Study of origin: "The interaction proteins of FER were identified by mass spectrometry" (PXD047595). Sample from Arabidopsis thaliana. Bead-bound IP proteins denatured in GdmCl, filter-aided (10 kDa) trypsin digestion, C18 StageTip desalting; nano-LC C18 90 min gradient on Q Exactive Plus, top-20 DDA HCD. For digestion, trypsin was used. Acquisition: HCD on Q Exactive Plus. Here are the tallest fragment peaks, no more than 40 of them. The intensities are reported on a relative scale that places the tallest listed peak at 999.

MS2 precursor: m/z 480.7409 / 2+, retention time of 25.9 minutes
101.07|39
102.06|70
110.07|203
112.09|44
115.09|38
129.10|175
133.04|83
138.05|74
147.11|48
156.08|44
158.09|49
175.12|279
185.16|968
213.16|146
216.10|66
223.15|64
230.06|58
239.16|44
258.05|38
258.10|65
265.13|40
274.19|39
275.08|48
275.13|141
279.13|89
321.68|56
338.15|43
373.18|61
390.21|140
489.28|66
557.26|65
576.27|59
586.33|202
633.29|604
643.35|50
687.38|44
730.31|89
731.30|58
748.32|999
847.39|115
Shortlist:
1. LVDGGESQR (confidence 0.99)
PTMs: none
Mass error: +0.0 ppm
Backbone bonds with an ion: 6 of 8
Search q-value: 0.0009
Precursor neutral mass: 959.467 Da
Order not fixed by the main ion series: G5-E6, S7-Q8
Explained peaks:
748.32  y7
185.16  a2
633.29  y6
175.12  y1
213.16  b2
390.21  y3
847.39  y8
730.31  y7-H2O
102.06  imm(E)
216.10  internal SQ
373.18  y3-NH3
576.27  y5
731.30  y7-NH3
158.09  y1-NH3
112.09  imm(R-NH3)
101.07  imm(Q)